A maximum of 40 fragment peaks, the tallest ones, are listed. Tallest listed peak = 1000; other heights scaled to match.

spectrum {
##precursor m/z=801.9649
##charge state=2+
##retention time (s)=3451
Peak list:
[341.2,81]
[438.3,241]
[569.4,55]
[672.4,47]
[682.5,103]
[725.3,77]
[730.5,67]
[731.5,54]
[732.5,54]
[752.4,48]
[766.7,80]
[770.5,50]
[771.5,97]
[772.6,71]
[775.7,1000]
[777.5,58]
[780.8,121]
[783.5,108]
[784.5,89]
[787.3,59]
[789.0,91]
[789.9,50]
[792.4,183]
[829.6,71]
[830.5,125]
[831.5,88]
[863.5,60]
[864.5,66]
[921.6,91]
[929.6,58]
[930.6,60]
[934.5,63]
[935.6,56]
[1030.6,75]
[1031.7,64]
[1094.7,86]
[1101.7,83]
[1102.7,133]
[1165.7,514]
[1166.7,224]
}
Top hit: (cam)-LRLEIPVTGEPPPK (20%) or LRLE(cam)IPVTGEPPPK (15%)
The peaks do not settle the modification site.
Matched peaks for the first candidate: 341.2 = y3, 438.3 = y4, 569.4 = b4, 682.5 = b5, 725.3 = y7, 921.6 = y9, 1165.7 = b10, 1166.7 = b10 isotope

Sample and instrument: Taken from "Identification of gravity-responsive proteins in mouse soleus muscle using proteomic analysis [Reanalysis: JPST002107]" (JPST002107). The specimen is from Mus musculus. Conditions of this sample: strain: C57BL/6J; material: soleus muscle; treatment: hindlimb unloading. Cleaved with trypsin. Analysis was carried out on LTQ Orbitrap Elite. The fragment scans are low resolution (about ±0.5 m/z).